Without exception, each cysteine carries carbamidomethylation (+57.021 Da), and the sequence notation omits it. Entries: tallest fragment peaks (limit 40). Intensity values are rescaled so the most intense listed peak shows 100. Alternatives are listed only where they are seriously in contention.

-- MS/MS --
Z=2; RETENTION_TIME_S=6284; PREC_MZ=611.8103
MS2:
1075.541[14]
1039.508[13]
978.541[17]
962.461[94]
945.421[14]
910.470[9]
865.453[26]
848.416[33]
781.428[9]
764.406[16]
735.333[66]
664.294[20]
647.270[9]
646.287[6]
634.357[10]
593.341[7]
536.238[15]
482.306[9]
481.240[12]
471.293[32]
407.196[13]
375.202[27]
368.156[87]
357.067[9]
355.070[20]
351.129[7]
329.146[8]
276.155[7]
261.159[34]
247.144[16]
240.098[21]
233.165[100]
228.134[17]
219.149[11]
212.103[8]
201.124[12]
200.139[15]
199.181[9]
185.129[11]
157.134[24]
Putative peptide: FLNLAQEMEK
Confidence: 99%
Other candidates: n/a
Mods: none
Elemental formula: C54H87N13O17S
Calculated monoisotopic mass: 1221.6064 Da
Precursor error: -0.3 ppm
Matched intensity: 54%
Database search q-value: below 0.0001
From protein: Coproporphyrinogen III oxidase (hemG, O67814)
Species: Aquifex aeolicus
Precursor neutral mass: 1221.606 Da
Peak labels: 233.165 = a2+ | 962.461 = y8+ | 735.333 = y6+ | 261.159 = b2+ | 848.416 = y7+ | 375.202 = b3+ | 664.294 = y5+ | 228.134 = internal-LN | 200.139 = internal-LN-CO | 536.238 = y4+ | 1075.541 = y9+ | 407.196 = y3+ | 647.270 = y5-NH3+ | 329.146 = internal-AQE | 276.155 = y2+ | 646.287 = y5-H2O+
Probably co-isolated: ALEEFYPNLK, 2+, precursor 612.32. Ions: 185.129 = b2+ | 471.293 = y4+ | 634.357 = y5+ | 781.428 = y6+ | 910.470 = y7+ | 1039.508 = y8+

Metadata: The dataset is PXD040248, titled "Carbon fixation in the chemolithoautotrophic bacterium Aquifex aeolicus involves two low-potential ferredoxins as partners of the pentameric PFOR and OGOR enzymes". Species of origin: Aquifex aeolicus. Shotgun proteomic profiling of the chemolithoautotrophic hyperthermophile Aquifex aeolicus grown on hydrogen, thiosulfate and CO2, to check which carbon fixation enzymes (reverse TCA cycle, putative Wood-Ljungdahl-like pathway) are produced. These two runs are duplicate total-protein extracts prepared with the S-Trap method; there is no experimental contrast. Experimental condition: strain: VF5; material: cells; medium: SME mineral medium with thiosulfate under H2/CO2; time: late exponential phase; extract: total protein extract (5% SDS), S-Trap digestion. Protease for the digest: trypsin. Instrument: Q Exactive; fragmentation: HCD.